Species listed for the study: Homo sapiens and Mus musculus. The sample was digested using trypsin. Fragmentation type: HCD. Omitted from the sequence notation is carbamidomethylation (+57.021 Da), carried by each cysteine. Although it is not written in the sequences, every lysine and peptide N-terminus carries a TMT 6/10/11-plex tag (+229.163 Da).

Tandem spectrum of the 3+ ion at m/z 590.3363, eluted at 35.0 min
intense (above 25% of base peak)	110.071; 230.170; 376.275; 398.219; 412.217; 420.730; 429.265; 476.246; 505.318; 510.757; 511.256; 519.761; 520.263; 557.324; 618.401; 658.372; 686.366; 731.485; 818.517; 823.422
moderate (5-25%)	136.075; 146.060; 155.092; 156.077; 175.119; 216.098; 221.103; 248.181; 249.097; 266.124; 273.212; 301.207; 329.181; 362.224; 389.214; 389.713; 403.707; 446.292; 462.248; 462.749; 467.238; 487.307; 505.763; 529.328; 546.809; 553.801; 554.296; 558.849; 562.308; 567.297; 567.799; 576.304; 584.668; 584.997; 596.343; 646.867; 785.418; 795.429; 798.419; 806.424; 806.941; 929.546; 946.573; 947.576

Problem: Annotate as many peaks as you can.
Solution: 110.07 is Imm-H; 216.10 is int. QS; 230.17 is cleaved tag; 266.12 is int. HQ; 273.21 is a1; 301.21 is b1; 329.18 is int. QSL; 376.28 is y1; 403.71 is b5-17^2; 412.22 is b5^2; 429.27 is b2; 467.24 is b6-18^2; 476.25 is b6^2; 487.31 is y2-18; 505.32 is y2; 510.76 is b7-18^2; 511.26 is b7-18^2 isotope; 519.76 is b7^2; 520.26 is b7^2 isotope; 529.33 is a3; 557.32 is b3; 567.30 is b8-18^2; 567.80 is b8-18^2 isotope; 576.30 is b8^2; 618.40 is y3; 658.37 is a4; 686.37 is b4; 731.49 is y4; 795.43 is a5; 818.52 is y5; 823.42 is b5; 929.55 is y6-17; 946.57 is y6; 947.58 is y6 isotope

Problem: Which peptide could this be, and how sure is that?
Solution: AQQEHQSLLEK, probability 99%